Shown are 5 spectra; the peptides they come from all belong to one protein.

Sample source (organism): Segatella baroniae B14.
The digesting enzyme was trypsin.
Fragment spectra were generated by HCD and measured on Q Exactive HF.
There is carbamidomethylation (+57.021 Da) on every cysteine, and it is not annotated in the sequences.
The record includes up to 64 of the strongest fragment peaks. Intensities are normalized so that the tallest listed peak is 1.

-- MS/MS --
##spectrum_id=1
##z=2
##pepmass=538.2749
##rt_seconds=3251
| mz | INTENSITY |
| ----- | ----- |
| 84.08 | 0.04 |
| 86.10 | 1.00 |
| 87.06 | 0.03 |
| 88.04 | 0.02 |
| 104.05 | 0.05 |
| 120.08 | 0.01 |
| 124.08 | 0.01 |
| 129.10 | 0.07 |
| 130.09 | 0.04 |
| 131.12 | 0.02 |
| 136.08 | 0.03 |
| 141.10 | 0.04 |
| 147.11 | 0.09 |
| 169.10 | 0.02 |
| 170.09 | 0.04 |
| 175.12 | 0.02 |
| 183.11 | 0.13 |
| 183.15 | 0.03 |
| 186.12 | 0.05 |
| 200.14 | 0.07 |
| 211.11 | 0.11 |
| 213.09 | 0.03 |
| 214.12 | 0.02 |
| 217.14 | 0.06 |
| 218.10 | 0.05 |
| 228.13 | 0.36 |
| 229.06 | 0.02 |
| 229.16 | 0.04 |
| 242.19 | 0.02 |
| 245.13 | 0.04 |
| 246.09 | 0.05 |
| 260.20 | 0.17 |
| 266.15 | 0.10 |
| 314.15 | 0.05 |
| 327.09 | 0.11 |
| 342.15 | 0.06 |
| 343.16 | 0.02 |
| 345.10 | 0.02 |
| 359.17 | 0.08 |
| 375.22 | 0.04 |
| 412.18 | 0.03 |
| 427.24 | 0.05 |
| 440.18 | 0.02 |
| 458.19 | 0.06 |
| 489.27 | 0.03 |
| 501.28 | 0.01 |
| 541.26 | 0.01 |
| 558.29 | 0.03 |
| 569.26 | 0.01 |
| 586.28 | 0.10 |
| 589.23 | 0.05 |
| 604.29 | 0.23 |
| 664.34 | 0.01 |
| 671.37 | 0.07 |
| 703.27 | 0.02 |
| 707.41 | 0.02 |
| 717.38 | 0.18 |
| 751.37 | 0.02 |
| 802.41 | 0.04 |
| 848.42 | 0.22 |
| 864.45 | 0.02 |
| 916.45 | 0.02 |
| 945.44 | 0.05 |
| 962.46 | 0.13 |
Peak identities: imm(K-NH3) (84.08), imm(L/I) (86.10), imm(N) (87.06), imm(D) (88.04), imm(M) (104.05), y1-H2O+ (129.10), y1-NH3+ (130.09), y1+ (147.11), a2+ (200.14), b2-NH3+ (211.11), internal-MI-CO (217.14), internal-NM-CO (218.10), b2+ (228.13), y2-H2O+ (242.19), internal-MI (245.13), internal-NM (246.09), y2+ (260.20), internal-S(fo)ND-H2O (327.09), b3-NH3+ (342.15), internal-S(fo)ND (345.10), b3+ (359.17), y3+ (375.22), internal-IS(fo)ND (458.19), y4+ (489.27), y5-H2O+ (586.28), y5+ (604.29), y6+ (717.38), y7+ (848.42), y8-NH3+ (945.44), y8+ (962.46)
Putative peptide: INMIS(fo)NDLK, 90%

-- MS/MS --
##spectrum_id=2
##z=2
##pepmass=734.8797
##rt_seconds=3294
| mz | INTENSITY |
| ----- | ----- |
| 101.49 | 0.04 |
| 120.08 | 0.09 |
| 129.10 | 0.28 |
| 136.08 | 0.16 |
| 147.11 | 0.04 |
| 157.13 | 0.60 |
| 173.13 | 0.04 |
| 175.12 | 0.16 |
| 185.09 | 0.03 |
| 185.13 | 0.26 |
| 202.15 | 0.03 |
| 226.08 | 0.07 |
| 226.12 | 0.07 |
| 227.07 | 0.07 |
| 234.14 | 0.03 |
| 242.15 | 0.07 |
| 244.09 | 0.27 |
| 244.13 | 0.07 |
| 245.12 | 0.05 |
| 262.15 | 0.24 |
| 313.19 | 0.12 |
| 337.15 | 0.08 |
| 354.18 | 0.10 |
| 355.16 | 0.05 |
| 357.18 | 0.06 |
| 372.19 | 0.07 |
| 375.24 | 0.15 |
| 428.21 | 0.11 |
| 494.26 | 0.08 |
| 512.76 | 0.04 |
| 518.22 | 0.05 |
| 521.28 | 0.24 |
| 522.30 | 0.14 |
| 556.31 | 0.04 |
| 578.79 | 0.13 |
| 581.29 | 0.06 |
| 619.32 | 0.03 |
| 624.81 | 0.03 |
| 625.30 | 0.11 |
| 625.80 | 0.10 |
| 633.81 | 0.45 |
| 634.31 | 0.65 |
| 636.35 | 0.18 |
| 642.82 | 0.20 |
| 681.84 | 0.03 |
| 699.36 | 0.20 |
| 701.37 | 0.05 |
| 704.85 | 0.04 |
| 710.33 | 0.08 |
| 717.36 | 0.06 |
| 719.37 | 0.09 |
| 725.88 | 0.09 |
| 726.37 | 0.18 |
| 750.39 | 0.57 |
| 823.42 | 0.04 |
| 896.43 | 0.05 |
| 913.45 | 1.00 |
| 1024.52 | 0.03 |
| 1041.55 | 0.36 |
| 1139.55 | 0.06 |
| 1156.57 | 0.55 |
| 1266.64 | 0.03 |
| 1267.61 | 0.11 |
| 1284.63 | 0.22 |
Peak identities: imm(F) (120.08), imm(Y) (136.08), a2+ (157.13), y1+ (175.12), b2+ (185.13), internal-LQ (242.15), internal-QD (244.09), internal-DK (244.13), y2-NH3+ (245.12), y2+ (262.15), b3+ (313.19), internal-LQD (357.18), internal-QDK (372.19), y3+ (375.24), b4+ (428.21), y8-NH3++ (512.76), y8++ (521.28), y4+ (522.30), b5+ (556.31), y9++ (578.79), y5-NH3+ (619.32), y10-H2O++ (633.81), y10-NH3++ (634.31), y5+ (636.35), y10++ (642.82), y11++ (699.36), b6-H2O+ (701.37), b6+ (719.37), precursor-H2O++ (725.88), precursor-NH3++ (726.37), y6+ (750.39), y7-NH3+ (896.43), y7+ (913.45), y8-NH3+ (1024.52), y8+ (1041.55), y9-NH3+ (1139.55), y9+ (1156.57), y10-NH3+ (1267.61), y10+ (1284.63)
Putative peptide: ALQDKYNNFISR, 99%

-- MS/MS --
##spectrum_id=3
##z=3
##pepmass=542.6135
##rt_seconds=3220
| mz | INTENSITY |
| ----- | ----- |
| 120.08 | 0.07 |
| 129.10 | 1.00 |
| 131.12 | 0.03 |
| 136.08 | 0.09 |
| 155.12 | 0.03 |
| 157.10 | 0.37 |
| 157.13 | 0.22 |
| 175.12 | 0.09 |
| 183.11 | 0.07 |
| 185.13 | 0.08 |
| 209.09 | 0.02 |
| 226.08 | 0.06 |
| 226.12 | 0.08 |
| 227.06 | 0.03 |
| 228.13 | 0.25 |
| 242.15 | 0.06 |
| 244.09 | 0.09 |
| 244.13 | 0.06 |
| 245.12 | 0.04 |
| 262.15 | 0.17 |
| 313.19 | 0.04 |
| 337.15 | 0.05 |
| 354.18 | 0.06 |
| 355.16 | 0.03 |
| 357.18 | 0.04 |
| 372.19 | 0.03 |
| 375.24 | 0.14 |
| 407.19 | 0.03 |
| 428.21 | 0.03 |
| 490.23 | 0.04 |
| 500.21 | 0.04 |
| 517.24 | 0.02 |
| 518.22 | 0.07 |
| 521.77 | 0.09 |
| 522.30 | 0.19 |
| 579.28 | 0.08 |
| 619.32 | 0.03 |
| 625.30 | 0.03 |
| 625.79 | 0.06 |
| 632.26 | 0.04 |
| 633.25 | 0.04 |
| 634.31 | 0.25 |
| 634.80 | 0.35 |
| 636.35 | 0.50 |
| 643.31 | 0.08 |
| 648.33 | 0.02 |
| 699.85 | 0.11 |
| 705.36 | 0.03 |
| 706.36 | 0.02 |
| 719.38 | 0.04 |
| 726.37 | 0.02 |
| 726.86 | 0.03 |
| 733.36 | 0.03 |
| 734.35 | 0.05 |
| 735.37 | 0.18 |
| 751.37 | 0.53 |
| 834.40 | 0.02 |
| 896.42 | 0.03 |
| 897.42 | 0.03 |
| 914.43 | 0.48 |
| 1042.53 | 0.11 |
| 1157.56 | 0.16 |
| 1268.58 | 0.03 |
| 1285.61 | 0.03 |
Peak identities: imm(F) (120.08), a2+ (129.10), imm(Y) (136.08), b2+ (157.10), internal-AL-CO (157.13), y1+ (175.12), internal-AL (185.13), b3+ (228.13), internal-LQ (242.15), internal-QD (244.09), internal-DK (244.13), y2-NH3+ (245.12), y2+ (262.15), internal-ALQ (313.19), internal-LQD (357.18), internal-QDK (372.19), y3+ (375.24), internal-DKY (407.19), internal-ALQD (428.21), internal-N(deam)NFI (490.23), y8++ (521.77), y4+ (522.30), y9++ (579.28), y5-NH3+ (619.32), y10-H2O++ (634.31), y10-NH3++ (634.80), y5+ (636.35), y10++ (643.31), y11++ (699.85), b13++ (726.37), y12-NH3++ (726.86), y6-H2O+ (733.36), y6-NH3+ (734.35), y12++ (735.37), y6+ (751.37), y7-H2O+ (896.42), y7-NH3+ (897.42), y7+ (914.43), y8+ (1042.53), y9+ (1157.56), y10-NH3+ (1268.58), y10+ (1285.61)
Putative peptide: GVALQDKYN(deam)NFISR, 99%

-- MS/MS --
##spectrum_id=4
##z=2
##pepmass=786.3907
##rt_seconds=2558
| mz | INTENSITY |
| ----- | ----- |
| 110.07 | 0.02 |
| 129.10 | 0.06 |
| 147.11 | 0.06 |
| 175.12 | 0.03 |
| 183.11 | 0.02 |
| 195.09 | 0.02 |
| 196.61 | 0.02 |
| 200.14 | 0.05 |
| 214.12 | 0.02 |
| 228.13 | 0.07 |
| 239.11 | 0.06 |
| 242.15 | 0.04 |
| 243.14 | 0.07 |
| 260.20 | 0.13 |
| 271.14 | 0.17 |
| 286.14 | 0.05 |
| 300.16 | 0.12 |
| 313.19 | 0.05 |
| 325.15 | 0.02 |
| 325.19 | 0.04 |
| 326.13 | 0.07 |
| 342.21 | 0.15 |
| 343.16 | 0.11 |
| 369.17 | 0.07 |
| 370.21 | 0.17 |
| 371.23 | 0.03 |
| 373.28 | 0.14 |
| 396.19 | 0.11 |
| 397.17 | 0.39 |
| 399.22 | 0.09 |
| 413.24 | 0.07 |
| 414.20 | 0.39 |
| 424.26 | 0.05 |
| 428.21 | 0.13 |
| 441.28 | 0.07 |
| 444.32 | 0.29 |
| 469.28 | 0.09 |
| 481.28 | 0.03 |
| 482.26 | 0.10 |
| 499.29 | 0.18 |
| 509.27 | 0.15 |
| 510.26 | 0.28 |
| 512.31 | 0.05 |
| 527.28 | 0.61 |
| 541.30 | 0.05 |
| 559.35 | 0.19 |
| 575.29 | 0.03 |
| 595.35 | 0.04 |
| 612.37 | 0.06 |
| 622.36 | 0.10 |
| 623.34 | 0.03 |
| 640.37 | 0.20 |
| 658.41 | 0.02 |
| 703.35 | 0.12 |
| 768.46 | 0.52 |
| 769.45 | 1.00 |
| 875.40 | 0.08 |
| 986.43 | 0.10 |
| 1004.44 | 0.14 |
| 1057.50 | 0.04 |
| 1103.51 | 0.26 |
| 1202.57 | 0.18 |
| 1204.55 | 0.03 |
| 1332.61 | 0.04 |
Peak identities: a2+ (129.10), y1+ (175.12), b3+ (214.12), a4+ (243.14), b4+ (271.14), a5+ (342.21), b5+ (370.21), a6+ (441.28), b6+ (469.28), y6+ (575.29), y8+ (703.35), y10+ (875.40), y11-H2O+ (986.43), y11+ (1004.44), y12+ (1103.51), y13+ (1202.57)
Putative peptide: VGGGVVVT(fo)GDGATGNAGR, 90%

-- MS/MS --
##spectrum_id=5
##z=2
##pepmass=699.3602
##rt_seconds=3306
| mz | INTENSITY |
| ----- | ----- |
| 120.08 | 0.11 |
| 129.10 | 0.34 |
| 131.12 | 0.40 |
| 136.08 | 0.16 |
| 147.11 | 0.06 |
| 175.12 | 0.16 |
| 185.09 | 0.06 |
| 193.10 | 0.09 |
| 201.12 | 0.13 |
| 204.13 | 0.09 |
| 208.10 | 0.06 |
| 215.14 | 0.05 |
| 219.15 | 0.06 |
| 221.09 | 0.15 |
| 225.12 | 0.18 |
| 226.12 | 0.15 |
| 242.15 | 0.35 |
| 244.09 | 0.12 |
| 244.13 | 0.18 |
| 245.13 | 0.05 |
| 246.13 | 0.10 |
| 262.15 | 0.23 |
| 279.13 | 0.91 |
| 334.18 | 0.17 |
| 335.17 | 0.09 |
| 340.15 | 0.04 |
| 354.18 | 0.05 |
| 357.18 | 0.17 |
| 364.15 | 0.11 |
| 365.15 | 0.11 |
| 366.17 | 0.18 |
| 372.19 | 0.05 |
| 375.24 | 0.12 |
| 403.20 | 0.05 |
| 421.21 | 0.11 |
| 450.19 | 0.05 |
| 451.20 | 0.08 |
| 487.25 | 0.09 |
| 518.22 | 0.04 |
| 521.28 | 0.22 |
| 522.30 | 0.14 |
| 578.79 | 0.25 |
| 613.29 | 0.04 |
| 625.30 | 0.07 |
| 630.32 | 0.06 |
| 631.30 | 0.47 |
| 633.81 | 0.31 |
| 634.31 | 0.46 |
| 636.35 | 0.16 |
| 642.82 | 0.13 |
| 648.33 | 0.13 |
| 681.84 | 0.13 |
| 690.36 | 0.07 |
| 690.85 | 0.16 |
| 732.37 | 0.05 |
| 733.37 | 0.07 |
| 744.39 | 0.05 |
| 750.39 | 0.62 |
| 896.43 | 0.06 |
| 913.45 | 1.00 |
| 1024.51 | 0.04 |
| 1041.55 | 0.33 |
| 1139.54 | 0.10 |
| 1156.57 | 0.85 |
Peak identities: imm(F) (120.08), imm(Y) (136.08), y1+ (175.12), internal-IS (201.12), b2-NH3+ (225.12), b2+ (242.15), internal-QD (244.09), internal-DK (244.13), y2-NH3+ (245.13), y2+ (262.15), b3-NH3+ (340.15), b3+ (357.18), internal-QDK (372.19), y3+ (375.24), y8++ (521.28), y4+ (522.30), y9++ (578.79), b5-H2O+ (630.32), b5-NH3+ (631.30), y10-H2O++ (633.81), y10-NH3++ (634.31), y5+ (636.35), y10++ (642.82), precursor-H2O++ (690.36), precursor-NH3++ (690.85), y6-NH3+ (733.37), y6+ (750.39), y7-NH3+ (896.43), y7+ (913.45), y8-NH3+ (1024.51), y8+ (1041.55), y9-NH3+ (1139.54), y9+ (1156.57)
Putative peptide: LQDKYNNFISR, 99%

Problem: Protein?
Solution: Putative lipoprotein (PBR_1964, D8DWD4).

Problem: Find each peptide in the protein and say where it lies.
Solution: VGGGVVVTGDGATGNAGR (229-246), INMISNDLK (407-415), GVALQDKYNNFISR (489-502), ALQDKYNNFISR (491-502), LQDKYNNFISR (492-502).

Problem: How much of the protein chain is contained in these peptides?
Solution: Sequence coverage is 6% (41 of 637 residues).